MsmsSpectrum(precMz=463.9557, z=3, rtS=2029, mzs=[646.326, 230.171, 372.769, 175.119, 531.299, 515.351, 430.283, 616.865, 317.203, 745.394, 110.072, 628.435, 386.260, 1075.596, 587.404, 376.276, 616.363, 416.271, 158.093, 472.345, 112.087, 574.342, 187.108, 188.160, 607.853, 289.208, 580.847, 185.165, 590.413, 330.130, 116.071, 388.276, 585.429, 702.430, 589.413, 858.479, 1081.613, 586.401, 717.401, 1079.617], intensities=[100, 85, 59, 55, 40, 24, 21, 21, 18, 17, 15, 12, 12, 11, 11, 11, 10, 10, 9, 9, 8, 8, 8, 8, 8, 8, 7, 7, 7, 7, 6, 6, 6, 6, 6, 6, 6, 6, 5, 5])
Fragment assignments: 175.119 is y1 +R | 372.769 is y4^2 +VIK(+229.16) | 430.283 is y5^2 +D | 317.203 is b1 +(+229.16)-S | 416.271 is b2 +V | 531.299 is b3 +D | 646.326 is b4 +D | 745.394 is b5 +V | 858.479 is b6 +I | 158.093 is y1-NH3 | 515.351 is y2-NH3 | 628.435 is y3-NH3 | 289.208 is a1 | 388.276 is a2 | 717.401 is a5 | 330.130 is VDD internal | 112.087 is R-NH3 immonium | 230.171 is whole tag
Best candidate: (+229.16)-SVDDVIK(+229.16)R (near certain, 99%)
Elemental formula: C55[13C]8H110N14[15N]2O18
From protein: Aldehyde dehydrogenase 1A1 (Aldh1a1, P24549)
Location: 413-420
Order not fixed by the main ion series: none

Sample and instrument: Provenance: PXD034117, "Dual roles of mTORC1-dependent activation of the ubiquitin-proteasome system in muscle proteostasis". Organism(s): Mus musculus. Conditions of this sample: material: skeletal muscle. Proteins were proteolysed with trypsin. Acquired on Q Exactive HF.